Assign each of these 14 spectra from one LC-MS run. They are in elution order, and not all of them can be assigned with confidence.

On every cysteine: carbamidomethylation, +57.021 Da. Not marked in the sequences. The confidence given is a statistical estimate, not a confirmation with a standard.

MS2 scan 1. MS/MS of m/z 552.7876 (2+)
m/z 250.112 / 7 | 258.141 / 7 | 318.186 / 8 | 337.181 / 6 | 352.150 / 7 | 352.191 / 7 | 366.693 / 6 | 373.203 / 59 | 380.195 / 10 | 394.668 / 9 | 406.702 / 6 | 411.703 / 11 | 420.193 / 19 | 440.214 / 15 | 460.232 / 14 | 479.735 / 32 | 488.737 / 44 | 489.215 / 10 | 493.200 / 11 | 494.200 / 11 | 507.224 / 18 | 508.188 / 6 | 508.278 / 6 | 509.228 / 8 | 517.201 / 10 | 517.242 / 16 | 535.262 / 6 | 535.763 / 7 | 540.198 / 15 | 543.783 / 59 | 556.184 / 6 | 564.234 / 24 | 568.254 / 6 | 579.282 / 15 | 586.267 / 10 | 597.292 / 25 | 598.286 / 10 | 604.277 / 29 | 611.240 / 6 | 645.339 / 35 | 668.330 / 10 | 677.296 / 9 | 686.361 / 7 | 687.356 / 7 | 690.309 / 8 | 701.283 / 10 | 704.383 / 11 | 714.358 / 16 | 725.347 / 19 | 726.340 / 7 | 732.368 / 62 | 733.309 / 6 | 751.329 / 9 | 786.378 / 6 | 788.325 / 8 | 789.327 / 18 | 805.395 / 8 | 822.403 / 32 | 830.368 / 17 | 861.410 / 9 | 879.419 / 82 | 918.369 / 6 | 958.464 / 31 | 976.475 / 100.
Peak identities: [(373.203, "y3"), (460.232, "y4"), (597.292, "y5"), (668.330, "y6"), (725.347, "y7"), (822.403, "y8"), (411.703, "y8 2+"), (879.419, "y9"), (440.214, "y9 2+"), (976.475, "y10"), (488.737, "y10 2+"), (508.278, "b6"), (645.339, "b7"), (732.368, "b8"), (366.693, "b8 2+"), (958.464, "b10"), (479.735, "b10 2+"), (258.141, "y2-H2O"), (579.282, "y5-H2O"), (861.410, "y9-H2O"), (714.358, "b8-H2O"), (406.702, "b9-NH3 2+"), (543.783, "p-H2O 2+"), (517.242, "internal-PGPGAH")]
Peptide call: KPGPGAHSPEK (secure, 99%)
Monoisotopic mass: 1103.5724 Da | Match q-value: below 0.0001

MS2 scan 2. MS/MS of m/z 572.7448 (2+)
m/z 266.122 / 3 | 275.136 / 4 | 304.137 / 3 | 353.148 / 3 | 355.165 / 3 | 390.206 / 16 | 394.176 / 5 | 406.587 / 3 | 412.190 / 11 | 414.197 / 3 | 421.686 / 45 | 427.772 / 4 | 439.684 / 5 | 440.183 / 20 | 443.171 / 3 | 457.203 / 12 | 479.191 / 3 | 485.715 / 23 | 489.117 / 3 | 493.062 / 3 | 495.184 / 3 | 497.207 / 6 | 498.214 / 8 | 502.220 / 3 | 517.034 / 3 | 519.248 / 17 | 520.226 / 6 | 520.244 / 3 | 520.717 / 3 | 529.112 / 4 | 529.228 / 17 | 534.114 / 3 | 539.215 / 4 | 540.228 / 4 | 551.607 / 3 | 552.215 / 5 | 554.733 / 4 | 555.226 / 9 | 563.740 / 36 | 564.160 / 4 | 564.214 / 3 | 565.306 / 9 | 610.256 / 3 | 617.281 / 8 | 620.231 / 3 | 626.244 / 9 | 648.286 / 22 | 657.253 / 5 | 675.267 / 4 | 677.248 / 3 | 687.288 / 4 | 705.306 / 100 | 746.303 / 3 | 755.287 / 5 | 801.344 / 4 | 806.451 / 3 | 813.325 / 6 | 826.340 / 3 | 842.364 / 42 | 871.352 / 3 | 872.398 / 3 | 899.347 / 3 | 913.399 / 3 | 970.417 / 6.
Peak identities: [(390.206, "y4"), (519.248, "y5"), (648.286, "y6"), (705.306, "y7"), (842.364, "y8"), (421.686, "y8 2+"), (913.399, "y9"), (457.203, "y9 2+"), (970.417, "y10"), (485.715, "y10 2+"), (529.228, "y11 2+"), (440.183, "b5"), (497.207, "b6"), (626.244, "b7"), (755.287, "b8"), (899.347, "b10"), (502.220, "y5-NH3"), (687.288, "y7-H2O"), (520.226, "y11-H2O 2+"), (520.717, "y11-NH3 2+"), (479.191, "b6-H2O"), (412.190, "a5"), (563.740, "p-H2O 2+"), (266.122, "internal-GAH")]
Peptide call: SSGAHGEEGSAR (secure, 99%)
Monoisotopic mass: 1143.4905 Da | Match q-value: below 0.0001

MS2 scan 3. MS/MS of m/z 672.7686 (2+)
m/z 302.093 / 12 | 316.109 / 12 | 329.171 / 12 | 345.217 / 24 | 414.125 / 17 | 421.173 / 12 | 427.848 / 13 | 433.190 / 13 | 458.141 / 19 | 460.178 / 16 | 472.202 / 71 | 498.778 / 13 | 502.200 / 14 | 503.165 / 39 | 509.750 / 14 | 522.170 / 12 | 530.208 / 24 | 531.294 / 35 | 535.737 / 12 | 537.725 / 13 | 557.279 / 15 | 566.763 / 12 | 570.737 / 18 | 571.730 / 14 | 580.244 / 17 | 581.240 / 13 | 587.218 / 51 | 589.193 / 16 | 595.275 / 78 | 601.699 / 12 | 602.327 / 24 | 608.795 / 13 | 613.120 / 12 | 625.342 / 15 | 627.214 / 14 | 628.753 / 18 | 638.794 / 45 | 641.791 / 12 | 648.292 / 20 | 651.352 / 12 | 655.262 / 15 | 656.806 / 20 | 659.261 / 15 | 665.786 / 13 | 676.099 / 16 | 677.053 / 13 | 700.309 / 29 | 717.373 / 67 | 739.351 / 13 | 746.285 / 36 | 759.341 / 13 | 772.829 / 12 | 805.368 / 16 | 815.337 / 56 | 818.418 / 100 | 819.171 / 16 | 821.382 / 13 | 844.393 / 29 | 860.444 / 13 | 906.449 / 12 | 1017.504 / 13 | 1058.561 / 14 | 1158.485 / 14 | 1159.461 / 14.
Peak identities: [(472.202, "y3"), (587.218, "y4"), (700.309, "y5"), (815.337, "y6"), (1158.485, "y9"), (316.109, "b3"), (530.208, "b5"), (570.737, "y9-H2O 2+"), (627.214, "b6-H2O")]
Peptide call: DAEDVDLN[Deamidated]HCR (secure, 98%)
Monoisotopic mass: 1343.5412 Da | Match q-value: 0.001

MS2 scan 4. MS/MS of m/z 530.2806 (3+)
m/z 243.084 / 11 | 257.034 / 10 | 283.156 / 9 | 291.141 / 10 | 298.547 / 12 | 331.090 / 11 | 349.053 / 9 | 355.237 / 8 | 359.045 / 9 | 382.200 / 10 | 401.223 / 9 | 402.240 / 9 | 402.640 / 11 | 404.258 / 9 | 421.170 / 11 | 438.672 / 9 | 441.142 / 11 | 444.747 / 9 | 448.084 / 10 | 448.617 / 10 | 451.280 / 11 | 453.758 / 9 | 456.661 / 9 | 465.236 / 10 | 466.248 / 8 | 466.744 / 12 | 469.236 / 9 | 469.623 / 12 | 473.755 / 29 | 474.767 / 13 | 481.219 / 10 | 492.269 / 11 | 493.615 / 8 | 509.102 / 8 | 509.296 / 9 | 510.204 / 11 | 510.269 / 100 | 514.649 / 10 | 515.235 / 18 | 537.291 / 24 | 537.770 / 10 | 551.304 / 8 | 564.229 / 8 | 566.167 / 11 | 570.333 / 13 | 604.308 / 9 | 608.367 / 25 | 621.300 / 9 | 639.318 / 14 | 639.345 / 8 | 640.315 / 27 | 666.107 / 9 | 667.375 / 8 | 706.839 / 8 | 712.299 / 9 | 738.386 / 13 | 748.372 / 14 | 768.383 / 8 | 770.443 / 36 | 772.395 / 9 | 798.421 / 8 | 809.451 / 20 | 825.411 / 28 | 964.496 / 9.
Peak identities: [(510.269, "y4"), (639.318, "y5"), (738.386, "y6"), (825.411, "y7"), (492.269, "y4-H2O"), (621.300, "y5-H2O")]
Peptide call: VT[Dehydrated]ISPGVQSVEPTHR (outside chance, 20%); VTIS[Dehydrated]PGVQSVEPTHR (outside chance, 15%); something else (favoured, 65%)
The fragments leave the site open.

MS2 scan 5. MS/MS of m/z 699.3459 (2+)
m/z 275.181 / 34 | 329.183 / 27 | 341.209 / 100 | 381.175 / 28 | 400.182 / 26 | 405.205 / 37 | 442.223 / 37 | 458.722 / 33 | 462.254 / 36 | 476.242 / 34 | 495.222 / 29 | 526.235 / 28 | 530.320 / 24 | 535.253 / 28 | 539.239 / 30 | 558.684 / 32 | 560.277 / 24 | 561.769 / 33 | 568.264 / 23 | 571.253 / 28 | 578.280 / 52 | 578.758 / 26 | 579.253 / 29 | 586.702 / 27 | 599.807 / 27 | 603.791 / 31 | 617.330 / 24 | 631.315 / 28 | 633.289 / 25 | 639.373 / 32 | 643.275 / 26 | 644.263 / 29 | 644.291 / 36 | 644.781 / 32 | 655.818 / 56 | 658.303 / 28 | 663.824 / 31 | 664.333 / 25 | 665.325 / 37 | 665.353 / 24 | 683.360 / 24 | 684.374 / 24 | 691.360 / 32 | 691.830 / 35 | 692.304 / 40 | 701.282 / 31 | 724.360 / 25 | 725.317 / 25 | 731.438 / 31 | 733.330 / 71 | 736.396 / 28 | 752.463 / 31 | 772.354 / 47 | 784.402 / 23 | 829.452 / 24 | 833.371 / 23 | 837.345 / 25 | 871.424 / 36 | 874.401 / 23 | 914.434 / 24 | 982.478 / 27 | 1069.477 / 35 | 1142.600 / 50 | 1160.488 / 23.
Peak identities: [(476.242, "y4"), (644.291, "y6"), (772.354, "y8"), (599.807, "y12 2+"), (663.824, "y13 2+"), (400.182, "b4"), (683.360, "b7"), (665.353, "b7-H2O"), (736.396, "b8-H2O")]
Peptide call: AQAELLGAAD[Dehydrated]EATR (outside chance, 35%); something else (favoured, 65%)

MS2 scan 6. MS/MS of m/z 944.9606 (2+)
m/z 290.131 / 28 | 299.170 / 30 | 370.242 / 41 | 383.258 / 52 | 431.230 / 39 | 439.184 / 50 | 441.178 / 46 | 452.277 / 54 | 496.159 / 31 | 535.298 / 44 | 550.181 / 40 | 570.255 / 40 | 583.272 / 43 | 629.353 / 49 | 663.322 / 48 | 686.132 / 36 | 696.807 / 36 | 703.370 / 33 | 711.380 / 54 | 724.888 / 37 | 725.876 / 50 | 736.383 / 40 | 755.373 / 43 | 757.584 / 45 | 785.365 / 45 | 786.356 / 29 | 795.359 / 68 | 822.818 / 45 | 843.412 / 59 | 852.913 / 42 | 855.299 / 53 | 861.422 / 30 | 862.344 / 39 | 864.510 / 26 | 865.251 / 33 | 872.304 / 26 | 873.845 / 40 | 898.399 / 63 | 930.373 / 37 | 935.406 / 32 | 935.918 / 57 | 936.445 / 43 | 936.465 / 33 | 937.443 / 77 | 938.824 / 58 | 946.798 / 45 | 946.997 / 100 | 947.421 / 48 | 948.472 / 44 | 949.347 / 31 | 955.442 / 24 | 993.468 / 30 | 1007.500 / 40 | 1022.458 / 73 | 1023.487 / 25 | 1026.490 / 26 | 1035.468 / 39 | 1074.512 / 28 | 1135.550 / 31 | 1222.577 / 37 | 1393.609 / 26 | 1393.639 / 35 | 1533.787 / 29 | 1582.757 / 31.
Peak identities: [(1533.787, "y12"), (785.365, "b6"), (936.445, "p-NH3 2+")]
Peptide call: M[Oxidation]AHRCLLLWSRGGCR (outside chance, 30%); GQLVVDNHEISVYQCK (outside chance, 20%); something else (uncertain, 50%)
The evidence is split between these peptides.

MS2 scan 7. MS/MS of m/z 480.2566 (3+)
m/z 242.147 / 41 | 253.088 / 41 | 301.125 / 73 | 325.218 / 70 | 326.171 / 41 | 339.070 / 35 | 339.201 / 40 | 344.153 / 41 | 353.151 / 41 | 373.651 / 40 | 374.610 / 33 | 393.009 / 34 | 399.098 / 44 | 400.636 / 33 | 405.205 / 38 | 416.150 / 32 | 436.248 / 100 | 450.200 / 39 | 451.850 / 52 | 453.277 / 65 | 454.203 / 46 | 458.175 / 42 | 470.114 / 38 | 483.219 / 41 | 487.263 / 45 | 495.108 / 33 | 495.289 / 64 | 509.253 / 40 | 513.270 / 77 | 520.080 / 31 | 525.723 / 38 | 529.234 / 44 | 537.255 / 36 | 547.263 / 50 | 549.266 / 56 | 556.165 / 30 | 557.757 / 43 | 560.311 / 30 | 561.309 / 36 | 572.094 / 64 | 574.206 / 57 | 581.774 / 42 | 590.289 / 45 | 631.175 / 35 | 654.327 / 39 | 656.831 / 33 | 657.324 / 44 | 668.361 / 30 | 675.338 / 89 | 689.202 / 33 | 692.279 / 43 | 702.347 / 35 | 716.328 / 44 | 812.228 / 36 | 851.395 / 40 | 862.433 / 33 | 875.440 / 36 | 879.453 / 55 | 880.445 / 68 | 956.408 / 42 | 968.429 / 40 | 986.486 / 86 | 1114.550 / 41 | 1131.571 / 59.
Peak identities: [(560.311, "y4"), (675.338, "y5"), (875.440, "y7"), (1131.571, "y9"), (436.248, "b4"), (879.453, "b8"), (590.289, "b10 2+"), (657.324, "y5-H2O"), (986.486, "y8-NH3"), (1114.550, "y9-NH3"), (862.433, "b8-NH3"), (581.774, "b10-NH3 2+"), (339.201, "internal-PLQ"), (344.153, "internal-QQS"), (416.150, "internal-DHY"), (529.234, "internal-LDHY")]
Peptide call: PPLQQSLDHYLK (favoured, 65%); something else (outside chance, 35%)

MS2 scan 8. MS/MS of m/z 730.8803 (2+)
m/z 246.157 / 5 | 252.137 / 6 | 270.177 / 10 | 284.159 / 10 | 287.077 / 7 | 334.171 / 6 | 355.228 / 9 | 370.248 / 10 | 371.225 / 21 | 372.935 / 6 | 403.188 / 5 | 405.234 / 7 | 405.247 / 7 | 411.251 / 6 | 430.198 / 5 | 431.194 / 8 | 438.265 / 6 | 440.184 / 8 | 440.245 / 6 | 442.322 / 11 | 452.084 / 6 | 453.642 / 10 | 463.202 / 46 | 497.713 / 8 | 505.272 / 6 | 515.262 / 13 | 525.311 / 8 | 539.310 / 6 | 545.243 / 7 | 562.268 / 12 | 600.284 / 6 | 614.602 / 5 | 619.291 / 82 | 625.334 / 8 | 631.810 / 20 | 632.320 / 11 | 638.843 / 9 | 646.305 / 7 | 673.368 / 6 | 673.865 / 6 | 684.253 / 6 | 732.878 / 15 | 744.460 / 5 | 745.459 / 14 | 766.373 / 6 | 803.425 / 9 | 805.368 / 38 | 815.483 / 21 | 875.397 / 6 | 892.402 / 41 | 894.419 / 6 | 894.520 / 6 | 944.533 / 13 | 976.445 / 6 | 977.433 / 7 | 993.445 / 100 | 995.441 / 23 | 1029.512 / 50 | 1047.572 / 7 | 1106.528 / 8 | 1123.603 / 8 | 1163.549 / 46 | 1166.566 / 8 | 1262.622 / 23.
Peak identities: [(463.202, "y4"), (562.268, "y5"), (619.291, "y6"), (805.368, "y7"), (403.188, "y7 2+"), (892.402, "y8"), (993.445, "y9"), (1106.528, "y10"), (1163.549, "y11"), (1262.622, "y12"), (631.810, "y12 2+"), (355.228, "b4"), (545.243, "y5-NH3"), (270.177, "internal-VGI"), (371.225, "internal-VGIT")]
Peptide call: VVVGITSWGVGCAR (secure, 99%)
Monoisotopic mass: 1459.7606 Da | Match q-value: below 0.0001

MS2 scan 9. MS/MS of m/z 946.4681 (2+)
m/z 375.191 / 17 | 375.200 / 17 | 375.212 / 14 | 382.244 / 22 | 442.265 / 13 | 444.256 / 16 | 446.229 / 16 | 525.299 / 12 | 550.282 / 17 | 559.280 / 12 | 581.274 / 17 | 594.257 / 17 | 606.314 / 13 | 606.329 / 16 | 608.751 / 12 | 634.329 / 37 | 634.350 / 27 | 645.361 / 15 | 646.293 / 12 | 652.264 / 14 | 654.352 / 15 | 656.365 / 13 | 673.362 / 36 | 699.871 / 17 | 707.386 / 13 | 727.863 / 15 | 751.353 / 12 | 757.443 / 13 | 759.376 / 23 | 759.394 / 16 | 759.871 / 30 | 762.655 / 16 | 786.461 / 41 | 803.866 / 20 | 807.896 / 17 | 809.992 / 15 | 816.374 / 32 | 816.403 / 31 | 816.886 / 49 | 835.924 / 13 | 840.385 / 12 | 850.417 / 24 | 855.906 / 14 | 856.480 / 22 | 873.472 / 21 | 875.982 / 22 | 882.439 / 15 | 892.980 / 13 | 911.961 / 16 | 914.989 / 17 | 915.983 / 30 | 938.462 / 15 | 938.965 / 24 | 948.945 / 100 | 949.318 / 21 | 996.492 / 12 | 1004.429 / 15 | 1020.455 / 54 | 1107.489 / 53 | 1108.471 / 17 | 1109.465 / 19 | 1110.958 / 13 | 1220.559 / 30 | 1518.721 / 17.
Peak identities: [(634.350, "y6"), (1020.455, "y9"), (1107.489, "y10"), (1220.559, "y11"), (759.376, "y14 2+"), (816.403, "y15 2+"), (375.200, "b3"), (559.280, "b5"), (807.896, "y15-NH3 2+"), (654.352, "b6-H2O"), (759.871, "y14 2+ 13C")]
Peptide call: FLNPSLLSPECSPTTTK (probable, 90%)
Monoisotopic mass: 1890.9397 Da | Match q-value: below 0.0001

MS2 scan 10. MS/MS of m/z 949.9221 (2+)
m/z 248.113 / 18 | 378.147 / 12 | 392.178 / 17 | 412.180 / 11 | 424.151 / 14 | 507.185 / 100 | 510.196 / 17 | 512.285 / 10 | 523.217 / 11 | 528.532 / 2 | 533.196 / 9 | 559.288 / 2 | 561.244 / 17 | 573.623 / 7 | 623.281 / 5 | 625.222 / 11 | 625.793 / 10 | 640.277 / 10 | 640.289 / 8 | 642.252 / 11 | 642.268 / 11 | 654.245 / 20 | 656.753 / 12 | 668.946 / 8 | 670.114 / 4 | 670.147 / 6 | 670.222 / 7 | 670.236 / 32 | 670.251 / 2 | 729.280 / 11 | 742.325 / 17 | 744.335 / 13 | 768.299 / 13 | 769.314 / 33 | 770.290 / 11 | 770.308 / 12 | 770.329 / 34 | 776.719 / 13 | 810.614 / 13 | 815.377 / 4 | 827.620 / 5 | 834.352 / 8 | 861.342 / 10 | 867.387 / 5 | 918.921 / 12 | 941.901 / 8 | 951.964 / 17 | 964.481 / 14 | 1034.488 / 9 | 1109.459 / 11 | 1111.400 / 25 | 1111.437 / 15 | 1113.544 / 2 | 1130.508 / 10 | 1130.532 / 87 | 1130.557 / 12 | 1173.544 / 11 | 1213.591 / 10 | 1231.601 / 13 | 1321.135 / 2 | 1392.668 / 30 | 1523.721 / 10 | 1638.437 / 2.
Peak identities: [(512.285, "y4"), (1130.532, "y10"), (1392.668, "y12"), (378.147, "b3"), (507.185, "b4"), (670.251, "b5"), (769.314, "b6"), (1109.459, "b10"), (867.387, "y15-H2O 2+"), (642.252, "a5"), (392.178, "internal-EYV"), (424.151, "internal-MEY"), (523.217, "internal-VMEY")]
Peptide call: M[Oxidation]VMEYVPGGEMFSHLR (outside chance, 30%); MVM[Oxidation]EYVPGGEMFSHLR (outside chance, 25%); something else (uncertain, 45%)
The fragments leave the site open.

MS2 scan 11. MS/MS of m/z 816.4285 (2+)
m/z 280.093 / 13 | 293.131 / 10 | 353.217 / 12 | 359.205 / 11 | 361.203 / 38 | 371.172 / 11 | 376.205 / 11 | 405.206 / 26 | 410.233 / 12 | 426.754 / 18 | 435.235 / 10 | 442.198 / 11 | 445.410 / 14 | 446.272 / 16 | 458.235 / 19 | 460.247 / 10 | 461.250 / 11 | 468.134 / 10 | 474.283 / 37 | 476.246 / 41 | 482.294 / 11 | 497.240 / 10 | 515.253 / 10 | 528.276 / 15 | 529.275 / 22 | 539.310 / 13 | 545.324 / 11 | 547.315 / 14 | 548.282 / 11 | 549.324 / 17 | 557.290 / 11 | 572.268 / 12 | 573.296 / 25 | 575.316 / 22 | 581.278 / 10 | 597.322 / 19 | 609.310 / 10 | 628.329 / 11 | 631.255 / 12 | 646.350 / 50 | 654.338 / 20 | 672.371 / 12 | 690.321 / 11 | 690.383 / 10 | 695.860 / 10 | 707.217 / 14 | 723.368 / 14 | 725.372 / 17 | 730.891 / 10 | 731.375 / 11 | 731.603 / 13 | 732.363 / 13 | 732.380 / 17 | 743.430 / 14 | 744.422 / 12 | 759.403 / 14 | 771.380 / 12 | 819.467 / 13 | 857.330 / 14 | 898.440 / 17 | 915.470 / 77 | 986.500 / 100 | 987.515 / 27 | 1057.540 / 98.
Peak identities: [(361.203, "y3"), (474.283, "y4"), (545.324, "y5"), (743.430, "y7"), (915.470, "y9"), (458.235, "y9 2+"), (1057.540, "y11"), (529.275, "y11 2+"), (731.375, "y15 2+"), (575.316, "b6"), (646.350, "b7"), (986.500, "b11"), (898.440, "y9-NH3"), (628.329, "b7-H2O"), (547.315, "a6"), (482.294, "internal-PTALV"), (597.322, "internal-PTALVD")]
Peptide call: VAFGSLAAN[Deamidated]GPTALVDK (probable, 90%)
Monoisotopic mass: 1630.8566 Da | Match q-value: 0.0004

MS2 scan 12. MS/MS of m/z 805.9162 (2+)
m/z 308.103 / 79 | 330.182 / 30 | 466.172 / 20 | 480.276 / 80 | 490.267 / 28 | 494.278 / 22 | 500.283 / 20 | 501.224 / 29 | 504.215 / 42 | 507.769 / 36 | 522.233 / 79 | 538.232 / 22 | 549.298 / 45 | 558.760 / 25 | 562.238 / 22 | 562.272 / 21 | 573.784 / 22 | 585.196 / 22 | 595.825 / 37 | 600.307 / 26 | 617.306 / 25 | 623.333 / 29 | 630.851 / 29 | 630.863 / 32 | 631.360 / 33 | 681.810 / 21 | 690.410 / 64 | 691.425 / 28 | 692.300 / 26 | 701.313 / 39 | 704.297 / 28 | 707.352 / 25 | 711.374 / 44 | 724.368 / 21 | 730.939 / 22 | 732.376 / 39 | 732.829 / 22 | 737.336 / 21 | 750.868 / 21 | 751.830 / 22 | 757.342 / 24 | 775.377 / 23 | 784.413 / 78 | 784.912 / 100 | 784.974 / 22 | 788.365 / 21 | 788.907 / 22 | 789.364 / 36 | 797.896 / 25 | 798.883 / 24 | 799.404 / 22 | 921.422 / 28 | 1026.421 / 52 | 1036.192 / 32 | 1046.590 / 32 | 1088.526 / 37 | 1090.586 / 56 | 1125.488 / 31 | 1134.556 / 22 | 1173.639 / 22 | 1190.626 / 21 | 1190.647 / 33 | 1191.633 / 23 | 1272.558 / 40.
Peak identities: [(480.276, "y4"), (690.410, "y6"), (1190.647, "y11"), (595.825, "y11 2+"), (732.376, "y13 2+"), (308.103, "b2"), (522.233, "b4"), (921.422, "b8"), (504.215, "b4-H2O"), (789.364, "b7-H2O"), (501.224, "b9-NH3 2+")]
Peptide call: FCLTGGK[Carbamyl]NPIGYLK (outside chance, 35%); something else (favoured, 65%)

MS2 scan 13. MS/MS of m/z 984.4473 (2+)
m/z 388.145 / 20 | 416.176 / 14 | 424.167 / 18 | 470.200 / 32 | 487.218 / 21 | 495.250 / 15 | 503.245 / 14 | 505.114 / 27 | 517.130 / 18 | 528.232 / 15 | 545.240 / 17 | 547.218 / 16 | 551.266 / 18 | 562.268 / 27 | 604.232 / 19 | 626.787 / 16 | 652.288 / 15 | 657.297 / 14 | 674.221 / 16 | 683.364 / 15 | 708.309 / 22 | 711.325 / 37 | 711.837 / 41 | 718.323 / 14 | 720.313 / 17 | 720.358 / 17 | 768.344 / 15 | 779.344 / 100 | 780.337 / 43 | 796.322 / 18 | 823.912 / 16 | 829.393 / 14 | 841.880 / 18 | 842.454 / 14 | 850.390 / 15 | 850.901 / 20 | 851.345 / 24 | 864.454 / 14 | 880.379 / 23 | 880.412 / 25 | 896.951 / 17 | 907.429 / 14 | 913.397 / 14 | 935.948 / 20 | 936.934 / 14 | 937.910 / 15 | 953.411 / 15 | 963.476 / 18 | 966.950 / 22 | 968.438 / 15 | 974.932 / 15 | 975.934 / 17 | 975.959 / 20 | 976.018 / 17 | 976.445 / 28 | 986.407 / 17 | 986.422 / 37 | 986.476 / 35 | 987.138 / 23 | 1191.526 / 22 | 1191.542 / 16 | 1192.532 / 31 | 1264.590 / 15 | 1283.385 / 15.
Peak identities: [(416.176, "y3"), (547.218, "y4"), (604.232, "y5"), (657.297, "b6"), (907.429, "b8"), (562.268, "b10 2+"), (711.325, "b13 2+"), (850.390, "b15 2+"), (768.344, "b14-NH3 2+"), (841.880, "b15-NH3 2+"), (975.934, "p-NH3 2+")]
Peptide call: TPGTWNHITDQIGMFSY (uncertain, 60%); something else (uncertain, 40%)

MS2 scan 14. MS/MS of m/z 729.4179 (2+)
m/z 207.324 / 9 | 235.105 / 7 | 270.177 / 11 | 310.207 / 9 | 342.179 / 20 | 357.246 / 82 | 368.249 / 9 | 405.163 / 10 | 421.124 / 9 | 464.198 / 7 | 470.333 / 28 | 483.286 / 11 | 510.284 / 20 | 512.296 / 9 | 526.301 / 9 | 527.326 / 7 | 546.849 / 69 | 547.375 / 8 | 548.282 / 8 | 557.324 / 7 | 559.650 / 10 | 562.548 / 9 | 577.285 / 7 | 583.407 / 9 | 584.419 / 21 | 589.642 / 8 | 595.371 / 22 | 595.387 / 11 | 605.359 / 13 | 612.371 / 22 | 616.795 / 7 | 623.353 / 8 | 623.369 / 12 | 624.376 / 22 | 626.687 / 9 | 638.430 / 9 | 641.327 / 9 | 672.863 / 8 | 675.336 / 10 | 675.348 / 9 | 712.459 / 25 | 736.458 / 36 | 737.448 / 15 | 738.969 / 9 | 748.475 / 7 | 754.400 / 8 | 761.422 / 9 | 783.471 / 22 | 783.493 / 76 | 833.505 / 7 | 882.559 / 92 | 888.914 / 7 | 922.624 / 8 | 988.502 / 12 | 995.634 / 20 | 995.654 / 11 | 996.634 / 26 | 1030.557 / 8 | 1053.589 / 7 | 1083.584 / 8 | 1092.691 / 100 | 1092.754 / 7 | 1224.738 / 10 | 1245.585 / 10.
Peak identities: [(357.246, "y3"), (470.333, "y4"), (583.407, "y5"), (712.459, "y6"), (783.493, "y7"), (882.559, "y8"), (995.654, "y9"), (1092.691, "y10"), (546.849, "y10 2+"), (612.371, "y11 2+"), (235.105, "b2"), (675.348, "b6"), (988.502, "b9"), (1083.584, "b10-H2O"), (342.179, "internal-MPI"), (510.284, "internal-PIVAE"), (623.369, "internal-PIVAEL")]
Peptide call: SFMPIVAELIPLK (secure, 99%)
Monoisotopic mass: 1456.8364 Da | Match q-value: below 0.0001

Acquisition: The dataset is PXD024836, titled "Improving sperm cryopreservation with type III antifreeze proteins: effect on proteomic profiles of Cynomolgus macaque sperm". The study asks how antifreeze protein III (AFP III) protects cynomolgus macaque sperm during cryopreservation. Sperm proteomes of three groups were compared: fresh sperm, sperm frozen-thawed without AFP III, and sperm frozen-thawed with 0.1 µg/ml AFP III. Recorded for this sample: organism: Macaca fascicularis; material: sperm. The digestion used trypsin. The experiment used timsTOF Pro as its mass spectrometer.